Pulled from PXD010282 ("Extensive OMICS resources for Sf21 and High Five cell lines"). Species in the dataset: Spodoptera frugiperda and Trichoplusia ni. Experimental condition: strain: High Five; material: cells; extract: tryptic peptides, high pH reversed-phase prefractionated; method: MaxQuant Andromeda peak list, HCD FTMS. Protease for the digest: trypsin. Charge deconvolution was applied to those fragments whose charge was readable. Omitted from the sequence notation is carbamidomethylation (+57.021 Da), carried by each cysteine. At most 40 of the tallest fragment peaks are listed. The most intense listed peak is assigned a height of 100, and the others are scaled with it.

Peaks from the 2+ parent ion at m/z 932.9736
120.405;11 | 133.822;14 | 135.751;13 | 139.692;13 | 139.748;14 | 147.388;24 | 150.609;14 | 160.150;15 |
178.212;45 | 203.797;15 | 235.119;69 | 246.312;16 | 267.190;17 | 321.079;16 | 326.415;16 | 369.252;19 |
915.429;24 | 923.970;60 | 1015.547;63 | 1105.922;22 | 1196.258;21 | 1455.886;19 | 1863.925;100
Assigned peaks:
y9	1015.547
b2 +HP	235.119
p-H2O^2	923.970
Hits:
* HPLNSDSVPTVENNLTK: 0.60